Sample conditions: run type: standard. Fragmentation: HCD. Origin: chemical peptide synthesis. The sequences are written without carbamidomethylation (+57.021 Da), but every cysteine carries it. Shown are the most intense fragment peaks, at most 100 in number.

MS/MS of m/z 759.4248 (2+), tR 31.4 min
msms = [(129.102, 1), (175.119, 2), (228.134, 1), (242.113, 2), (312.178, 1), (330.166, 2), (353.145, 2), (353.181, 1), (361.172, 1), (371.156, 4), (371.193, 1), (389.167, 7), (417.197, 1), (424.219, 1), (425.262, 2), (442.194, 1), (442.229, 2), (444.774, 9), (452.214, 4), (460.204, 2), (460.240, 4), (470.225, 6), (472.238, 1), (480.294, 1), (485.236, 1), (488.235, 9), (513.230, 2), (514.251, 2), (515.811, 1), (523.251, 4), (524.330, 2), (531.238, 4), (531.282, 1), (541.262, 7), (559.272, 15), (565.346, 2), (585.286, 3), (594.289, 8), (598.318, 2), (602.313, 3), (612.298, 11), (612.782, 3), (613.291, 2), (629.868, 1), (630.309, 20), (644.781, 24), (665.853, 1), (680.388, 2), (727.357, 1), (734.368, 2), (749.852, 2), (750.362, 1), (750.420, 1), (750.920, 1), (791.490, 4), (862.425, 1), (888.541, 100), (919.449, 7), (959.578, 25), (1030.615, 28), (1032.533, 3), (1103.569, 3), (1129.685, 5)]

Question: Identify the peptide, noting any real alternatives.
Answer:
- ASTEVAAPPAVVLHR	99%

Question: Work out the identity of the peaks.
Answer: 175.119 y1 | 242.113 b3-18 | 312.178 y2 | 330.166 int TEV | 361.172 a4 | 371.156 b4-18 | 371.193 int EVAA | 389.167 b4 | 417.197 int STEV | 425.262 y3 | 444.774 y8^2 | 460.240 a5 | 470.225 b5-18 | 480.294 y9^2 | 488.235 b5 | 515.811 y10^2 | 524.330 y4 | 541.262 b6-18 | 559.272 b6 | 565.346 y11^2 | 602.313 a7 | 612.298 b7-18 | 629.868 y12^2 | 630.309 b7 | 680.388 y13^2 | 727.357 b8 | 750.420 p-18^2 | 750.920 p-18^2+i | 791.490 y7 | 888.541 y8 | 959.578 y9 | 1030.615 y10 | 1129.685 y11

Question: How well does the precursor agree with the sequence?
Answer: Calc. m/z 759.4254, error -0.7 ppm.

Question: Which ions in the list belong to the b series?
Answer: b4, b5, b6, b7 and b8.

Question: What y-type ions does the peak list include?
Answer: y1, y2, y3, y4, y7, y8, y9, y10, y11, y12 and y13.